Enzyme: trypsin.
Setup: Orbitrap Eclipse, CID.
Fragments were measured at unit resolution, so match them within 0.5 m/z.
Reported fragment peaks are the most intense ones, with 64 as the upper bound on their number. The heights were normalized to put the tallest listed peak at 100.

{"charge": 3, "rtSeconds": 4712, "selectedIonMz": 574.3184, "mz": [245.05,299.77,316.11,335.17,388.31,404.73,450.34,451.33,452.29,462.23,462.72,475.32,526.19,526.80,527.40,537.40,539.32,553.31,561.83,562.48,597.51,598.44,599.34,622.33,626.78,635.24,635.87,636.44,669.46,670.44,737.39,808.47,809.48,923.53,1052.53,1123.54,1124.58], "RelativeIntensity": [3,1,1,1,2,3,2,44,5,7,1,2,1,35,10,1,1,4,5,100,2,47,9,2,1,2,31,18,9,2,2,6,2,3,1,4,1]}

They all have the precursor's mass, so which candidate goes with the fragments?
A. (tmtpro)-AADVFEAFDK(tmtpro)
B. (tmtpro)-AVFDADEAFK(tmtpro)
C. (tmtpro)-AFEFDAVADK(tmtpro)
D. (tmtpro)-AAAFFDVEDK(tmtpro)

The answer is (tmtpro)-AVFDADEAFK(tmtpro), option B. Series b and y, matched ions: 3 for A, 12 for B, 4 for C and 1 for D.

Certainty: 99%
Explained peaks:
| m/z | ion |
|---|---|
| 562.48 | b8++ |
| 598.44 | y2 |
| 451.33 | y1 |
| 526.80 | b7++ |
| 635.87 | b9++ |
| 599.34 | y2 13C |
| 669.46 | y3 |
| 462.23 | b6++ |
| 808.47 | b5 |
| 452.29 | y1 13C |
| 1123.54 | b8 |
| 553.31 | b8-H2O++ |
| 404.73 | b5++ |
| 923.53 | b6 |
| 475.32 | b2 |
| 737.39 | b4 |
| 670.44 | y3 13C |
| 809.48 | b5 13C |
| 1052.53 | b7 |
| 1124.58 | b8 13C |